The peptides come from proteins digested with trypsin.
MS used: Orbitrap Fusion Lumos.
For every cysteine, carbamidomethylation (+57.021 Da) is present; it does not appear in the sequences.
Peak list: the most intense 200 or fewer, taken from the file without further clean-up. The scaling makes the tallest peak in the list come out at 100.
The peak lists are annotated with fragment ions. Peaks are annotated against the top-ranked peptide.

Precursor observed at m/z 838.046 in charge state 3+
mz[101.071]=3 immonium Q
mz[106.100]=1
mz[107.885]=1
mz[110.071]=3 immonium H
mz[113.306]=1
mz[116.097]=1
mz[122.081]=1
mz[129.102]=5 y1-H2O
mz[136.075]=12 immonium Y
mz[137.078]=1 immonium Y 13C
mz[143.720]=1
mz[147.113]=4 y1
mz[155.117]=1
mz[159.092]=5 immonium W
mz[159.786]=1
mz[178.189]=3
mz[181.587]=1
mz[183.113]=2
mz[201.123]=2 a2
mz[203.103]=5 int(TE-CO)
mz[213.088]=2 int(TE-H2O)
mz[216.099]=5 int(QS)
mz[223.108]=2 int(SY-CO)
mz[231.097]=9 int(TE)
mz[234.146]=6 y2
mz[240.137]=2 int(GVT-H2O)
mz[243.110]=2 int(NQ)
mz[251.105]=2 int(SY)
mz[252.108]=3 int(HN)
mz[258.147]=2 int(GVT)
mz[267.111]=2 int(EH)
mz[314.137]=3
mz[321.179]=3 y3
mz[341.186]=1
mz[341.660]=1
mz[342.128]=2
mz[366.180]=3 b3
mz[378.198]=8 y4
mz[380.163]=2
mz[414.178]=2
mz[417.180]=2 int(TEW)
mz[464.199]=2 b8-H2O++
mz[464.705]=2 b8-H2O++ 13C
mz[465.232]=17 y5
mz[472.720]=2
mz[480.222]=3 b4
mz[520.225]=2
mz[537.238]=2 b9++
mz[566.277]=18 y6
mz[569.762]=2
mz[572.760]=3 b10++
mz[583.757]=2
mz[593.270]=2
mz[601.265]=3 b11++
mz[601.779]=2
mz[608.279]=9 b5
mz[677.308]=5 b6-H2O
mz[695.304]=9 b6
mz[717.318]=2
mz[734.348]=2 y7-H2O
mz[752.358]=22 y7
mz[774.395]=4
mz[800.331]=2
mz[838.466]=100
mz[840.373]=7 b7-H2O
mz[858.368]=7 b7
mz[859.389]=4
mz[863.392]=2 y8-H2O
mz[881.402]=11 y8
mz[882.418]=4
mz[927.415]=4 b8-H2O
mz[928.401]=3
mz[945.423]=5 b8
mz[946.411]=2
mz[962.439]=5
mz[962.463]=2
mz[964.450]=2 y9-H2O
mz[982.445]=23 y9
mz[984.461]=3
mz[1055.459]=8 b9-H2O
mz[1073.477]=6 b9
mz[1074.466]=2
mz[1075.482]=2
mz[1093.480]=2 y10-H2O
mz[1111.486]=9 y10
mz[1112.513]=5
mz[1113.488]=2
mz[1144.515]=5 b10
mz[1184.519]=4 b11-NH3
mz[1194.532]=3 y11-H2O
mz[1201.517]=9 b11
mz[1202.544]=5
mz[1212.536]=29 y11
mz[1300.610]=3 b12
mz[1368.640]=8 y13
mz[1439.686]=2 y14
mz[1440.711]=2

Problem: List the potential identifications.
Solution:
* VEHNQSYSQAGVTETEWTSGSSK (prob. 99%)

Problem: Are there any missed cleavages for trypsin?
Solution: No site was missed.